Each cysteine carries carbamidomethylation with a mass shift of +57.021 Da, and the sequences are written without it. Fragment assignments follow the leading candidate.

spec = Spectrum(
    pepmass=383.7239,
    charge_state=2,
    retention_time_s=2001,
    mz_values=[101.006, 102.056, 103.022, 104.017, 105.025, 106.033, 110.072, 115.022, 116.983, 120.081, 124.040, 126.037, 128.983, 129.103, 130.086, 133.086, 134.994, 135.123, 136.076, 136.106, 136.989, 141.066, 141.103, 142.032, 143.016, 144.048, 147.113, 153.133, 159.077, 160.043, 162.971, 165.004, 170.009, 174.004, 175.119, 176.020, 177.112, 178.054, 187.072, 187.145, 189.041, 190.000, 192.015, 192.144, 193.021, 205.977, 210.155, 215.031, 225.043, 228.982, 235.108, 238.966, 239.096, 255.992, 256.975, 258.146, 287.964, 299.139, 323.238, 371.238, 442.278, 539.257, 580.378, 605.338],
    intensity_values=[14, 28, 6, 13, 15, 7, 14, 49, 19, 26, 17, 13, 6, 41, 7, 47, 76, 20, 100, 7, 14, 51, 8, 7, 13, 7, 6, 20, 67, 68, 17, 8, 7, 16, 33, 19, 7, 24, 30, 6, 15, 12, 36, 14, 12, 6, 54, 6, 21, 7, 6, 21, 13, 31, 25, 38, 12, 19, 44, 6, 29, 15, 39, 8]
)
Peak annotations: Imm-E (102.056) | y1-H2O (135.123) | y1-NH3 (136.106) | y1 (153.133) | a2 (159.077) | b2 (187.072) | y2-H2O (192.144) | y2 (210.155) | y3 (323.238) | y6 (580.378)
Peptide: GESGILGK[+6.0201] (almost certain, 98%)
Mods: a heavy SILAC label on K8
Chemical formula: C26[13C]6H57N9O12
Monoisotopic mass: 765.4328 Da
Precursor mass error: +0.6 ppm
Bonds covered: 4 of 7
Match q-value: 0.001
Source protein: U4/U6 small nuclear ribonucleoprotein Prp4 (Prpf4, Q9DAW6)
Position in protein: 45-52
Species: Mus musculus
Precursor neutral mass: 765.433 Da

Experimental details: Sample species: Mus musculus. The sample: material: embryonic stem cells; silac mix: Tet1 FLAG IP (light) vs empty vector IP (heavy). Protease used: trypsin. Spectra from LTQ Orbitrap Velos, fragmentation method HCD.